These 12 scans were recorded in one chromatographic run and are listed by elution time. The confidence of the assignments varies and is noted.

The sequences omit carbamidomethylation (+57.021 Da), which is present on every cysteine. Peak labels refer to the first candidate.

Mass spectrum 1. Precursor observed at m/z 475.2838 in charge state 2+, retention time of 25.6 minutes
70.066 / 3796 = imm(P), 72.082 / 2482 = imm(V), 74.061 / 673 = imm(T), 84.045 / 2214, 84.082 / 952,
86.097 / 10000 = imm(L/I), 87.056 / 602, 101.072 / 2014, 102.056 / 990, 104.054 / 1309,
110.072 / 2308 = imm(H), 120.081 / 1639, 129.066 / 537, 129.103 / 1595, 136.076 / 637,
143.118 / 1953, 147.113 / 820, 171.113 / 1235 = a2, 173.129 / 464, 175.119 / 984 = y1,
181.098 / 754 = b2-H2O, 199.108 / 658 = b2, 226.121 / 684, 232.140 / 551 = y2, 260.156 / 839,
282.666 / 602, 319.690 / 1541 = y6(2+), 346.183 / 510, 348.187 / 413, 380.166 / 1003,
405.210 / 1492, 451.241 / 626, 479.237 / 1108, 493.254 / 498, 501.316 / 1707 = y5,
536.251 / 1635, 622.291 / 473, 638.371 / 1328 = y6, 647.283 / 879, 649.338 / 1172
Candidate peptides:
1) PTLHGVIGR	98%
Explained intensity: 50%
Cleavage: one end was not made by the enzyme

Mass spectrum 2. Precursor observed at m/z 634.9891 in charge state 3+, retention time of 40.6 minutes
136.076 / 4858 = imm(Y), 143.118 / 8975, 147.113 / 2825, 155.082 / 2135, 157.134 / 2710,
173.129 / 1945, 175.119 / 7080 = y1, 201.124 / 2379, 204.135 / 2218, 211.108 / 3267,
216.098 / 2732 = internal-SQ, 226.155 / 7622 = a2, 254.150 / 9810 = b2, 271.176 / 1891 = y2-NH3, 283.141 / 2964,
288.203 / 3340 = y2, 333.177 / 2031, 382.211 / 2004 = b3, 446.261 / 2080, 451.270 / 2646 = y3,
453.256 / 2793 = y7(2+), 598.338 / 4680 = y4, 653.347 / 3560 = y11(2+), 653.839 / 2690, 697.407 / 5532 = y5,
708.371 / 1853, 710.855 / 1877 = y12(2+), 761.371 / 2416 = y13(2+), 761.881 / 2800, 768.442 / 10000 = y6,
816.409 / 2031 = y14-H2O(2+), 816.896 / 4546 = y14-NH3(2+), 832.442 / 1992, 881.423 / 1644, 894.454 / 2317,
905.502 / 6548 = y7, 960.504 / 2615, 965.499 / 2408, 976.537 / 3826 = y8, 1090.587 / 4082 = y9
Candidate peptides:
1) [Delta:H(2)C(2)]-VQQTDSQNAHAVFYLR	90%
Explained intensity: 64%

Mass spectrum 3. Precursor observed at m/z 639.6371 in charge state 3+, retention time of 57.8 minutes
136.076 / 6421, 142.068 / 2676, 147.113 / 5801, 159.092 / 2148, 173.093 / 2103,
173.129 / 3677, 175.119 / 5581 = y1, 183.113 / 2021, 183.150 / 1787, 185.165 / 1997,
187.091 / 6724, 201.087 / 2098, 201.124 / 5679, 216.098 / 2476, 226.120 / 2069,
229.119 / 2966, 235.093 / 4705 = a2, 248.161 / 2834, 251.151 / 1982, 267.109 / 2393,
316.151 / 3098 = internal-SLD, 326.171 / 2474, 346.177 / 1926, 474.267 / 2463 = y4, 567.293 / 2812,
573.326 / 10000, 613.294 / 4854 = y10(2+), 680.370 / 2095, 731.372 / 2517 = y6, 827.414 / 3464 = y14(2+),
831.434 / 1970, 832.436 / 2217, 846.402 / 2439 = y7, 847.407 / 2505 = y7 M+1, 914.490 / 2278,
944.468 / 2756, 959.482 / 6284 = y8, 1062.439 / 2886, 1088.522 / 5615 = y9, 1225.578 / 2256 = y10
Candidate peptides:
1) MMSLDIHELDQEAIDR with an M+1 precursor	99%
Explained intensity: 34%

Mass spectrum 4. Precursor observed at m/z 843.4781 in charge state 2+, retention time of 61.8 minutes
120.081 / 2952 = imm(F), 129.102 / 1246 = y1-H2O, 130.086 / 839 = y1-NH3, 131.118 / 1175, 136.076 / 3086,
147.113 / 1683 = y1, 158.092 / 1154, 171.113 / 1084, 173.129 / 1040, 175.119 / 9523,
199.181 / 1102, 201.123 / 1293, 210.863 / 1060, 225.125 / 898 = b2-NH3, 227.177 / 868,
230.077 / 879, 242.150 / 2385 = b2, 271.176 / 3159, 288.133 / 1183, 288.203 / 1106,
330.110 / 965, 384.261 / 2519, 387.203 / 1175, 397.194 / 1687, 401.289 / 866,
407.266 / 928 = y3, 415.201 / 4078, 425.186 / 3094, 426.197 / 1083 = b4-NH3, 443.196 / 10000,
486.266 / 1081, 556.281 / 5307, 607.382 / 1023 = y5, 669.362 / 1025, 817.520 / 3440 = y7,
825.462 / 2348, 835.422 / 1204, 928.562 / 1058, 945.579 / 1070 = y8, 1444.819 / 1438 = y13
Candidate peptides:
1) LQSNANIQPISIFIK	90%
Explained intensity: 23%

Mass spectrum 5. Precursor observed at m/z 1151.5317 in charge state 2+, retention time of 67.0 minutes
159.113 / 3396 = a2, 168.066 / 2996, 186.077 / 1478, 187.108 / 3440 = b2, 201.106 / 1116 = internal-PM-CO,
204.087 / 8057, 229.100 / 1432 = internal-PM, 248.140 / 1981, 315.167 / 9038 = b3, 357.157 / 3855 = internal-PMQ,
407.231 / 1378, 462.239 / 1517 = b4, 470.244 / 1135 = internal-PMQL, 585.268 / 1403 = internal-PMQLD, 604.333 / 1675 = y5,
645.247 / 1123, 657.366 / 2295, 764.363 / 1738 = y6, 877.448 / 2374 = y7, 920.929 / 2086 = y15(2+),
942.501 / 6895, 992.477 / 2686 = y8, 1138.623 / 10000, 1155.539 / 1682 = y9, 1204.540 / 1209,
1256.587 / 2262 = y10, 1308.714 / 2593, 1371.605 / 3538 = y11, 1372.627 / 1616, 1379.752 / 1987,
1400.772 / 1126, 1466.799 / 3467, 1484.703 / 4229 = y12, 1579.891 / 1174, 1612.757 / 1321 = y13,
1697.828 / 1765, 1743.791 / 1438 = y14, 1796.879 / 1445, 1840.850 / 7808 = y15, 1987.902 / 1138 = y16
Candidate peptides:
1) SVQFPMQLDTYDLCSQELK	90%
Explained intensity: 53%

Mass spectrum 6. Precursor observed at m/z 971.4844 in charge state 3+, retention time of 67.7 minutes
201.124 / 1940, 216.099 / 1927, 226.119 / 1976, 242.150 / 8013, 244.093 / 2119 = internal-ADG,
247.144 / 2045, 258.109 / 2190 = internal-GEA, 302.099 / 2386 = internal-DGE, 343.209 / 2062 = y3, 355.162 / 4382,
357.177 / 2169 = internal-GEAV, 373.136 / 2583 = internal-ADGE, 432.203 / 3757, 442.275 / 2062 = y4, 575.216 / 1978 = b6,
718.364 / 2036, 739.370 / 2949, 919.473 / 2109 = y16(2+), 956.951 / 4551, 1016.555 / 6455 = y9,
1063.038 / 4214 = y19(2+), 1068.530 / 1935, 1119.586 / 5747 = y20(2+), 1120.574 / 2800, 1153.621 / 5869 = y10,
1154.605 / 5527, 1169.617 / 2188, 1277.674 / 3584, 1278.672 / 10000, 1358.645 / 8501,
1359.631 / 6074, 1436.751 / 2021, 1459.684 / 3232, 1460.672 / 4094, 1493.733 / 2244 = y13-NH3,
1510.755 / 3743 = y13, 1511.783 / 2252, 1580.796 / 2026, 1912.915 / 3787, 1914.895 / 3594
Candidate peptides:
1) MADGEAVISTVNNVEEVHGQLFEVAPR with an M+1 precursor	90%
Explained intensity: 33%

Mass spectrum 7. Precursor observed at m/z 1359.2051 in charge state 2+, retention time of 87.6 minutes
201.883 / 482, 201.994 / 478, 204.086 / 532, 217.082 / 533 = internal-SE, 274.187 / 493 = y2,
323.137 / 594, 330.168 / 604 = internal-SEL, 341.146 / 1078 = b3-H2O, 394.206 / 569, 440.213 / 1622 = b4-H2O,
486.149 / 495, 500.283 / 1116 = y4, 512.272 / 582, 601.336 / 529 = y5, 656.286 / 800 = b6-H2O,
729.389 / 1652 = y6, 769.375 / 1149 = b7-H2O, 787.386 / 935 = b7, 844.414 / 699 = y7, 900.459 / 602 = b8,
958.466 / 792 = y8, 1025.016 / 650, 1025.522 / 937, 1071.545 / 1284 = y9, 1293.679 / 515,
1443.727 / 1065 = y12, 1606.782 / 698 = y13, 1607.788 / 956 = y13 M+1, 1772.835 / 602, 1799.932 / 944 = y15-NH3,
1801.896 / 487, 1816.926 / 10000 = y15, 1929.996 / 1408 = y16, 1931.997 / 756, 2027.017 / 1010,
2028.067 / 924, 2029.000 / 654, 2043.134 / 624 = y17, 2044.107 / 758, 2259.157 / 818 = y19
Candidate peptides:
1) EQTVSELLPIYMQLLNDQTPEVR with an M+1 precursor	99%
Explained intensity: 73%

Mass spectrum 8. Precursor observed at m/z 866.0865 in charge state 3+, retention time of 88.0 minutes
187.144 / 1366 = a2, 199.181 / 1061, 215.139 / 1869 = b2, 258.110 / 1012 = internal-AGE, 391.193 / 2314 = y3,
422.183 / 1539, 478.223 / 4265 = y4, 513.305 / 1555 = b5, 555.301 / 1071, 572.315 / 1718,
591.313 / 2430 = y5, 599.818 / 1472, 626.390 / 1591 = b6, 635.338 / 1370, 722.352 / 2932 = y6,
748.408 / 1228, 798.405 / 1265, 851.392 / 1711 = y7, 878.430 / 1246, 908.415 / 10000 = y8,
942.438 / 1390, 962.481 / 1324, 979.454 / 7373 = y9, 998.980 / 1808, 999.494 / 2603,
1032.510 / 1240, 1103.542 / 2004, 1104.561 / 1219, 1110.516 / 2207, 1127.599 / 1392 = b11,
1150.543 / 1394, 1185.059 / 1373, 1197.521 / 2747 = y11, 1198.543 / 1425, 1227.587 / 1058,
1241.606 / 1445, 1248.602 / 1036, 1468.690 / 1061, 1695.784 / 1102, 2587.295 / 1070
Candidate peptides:
1) TLGQLLGVDTEAAESMAGEMISSER with an M+1 precursor	99%
Explained intensity: 54%

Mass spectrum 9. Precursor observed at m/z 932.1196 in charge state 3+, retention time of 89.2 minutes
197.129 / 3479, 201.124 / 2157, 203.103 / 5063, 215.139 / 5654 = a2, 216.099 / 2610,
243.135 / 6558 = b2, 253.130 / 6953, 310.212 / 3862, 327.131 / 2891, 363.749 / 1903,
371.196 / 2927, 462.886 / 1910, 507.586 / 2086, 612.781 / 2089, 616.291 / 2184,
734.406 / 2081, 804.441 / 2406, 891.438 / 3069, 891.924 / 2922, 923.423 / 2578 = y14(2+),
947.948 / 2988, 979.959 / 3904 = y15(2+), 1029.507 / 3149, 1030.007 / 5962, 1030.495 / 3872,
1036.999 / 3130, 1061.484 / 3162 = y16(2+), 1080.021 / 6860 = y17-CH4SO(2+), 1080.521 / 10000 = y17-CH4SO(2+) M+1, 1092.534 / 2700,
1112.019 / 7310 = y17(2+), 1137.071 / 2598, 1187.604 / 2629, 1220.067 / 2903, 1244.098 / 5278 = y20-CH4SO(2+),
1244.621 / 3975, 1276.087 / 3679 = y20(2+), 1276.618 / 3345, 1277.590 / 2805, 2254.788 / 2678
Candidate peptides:
1) IENTLTYIVTELDEM[Oxidation]EREEFFR with an M+1 precursor	60%

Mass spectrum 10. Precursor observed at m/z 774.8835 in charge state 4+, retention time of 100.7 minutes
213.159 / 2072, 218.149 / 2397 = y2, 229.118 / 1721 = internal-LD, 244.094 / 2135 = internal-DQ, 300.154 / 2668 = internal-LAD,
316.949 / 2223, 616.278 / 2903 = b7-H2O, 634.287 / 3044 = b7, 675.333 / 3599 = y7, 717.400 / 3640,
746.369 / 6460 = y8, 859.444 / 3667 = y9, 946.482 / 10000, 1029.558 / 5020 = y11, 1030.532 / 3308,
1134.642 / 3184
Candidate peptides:
1) ASFDAAAASASSEMLDDQALIGLLADVAGDAK with an M+2 precursor	60%

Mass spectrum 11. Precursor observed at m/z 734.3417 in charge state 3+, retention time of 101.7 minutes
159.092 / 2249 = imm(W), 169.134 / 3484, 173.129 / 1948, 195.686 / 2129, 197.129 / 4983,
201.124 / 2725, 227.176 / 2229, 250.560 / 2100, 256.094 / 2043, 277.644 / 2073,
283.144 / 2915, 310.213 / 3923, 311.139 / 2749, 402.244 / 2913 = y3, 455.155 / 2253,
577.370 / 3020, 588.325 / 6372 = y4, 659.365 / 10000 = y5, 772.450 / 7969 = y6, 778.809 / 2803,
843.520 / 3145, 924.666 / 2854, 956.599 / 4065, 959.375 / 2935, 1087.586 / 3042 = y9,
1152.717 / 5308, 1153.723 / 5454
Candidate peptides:
1) MM[Oxidation]EDYENLASDLLAWINR with an M+1 precursor	60%
2) M[Oxidation]MEDYENLASDLLAWINR with an M+1 precursor	30%

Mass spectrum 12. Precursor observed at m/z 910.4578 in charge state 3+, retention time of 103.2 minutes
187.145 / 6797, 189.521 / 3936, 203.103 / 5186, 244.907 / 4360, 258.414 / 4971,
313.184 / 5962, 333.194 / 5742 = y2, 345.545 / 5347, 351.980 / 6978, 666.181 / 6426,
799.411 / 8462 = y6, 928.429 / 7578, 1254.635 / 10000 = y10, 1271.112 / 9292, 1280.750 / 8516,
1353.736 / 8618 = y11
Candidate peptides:
1) ALTEQNDDLDFLVNVLEHSIEWK with an M+1 precursor	60%

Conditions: Digestion: trypsin. Fragmentation type: HCD.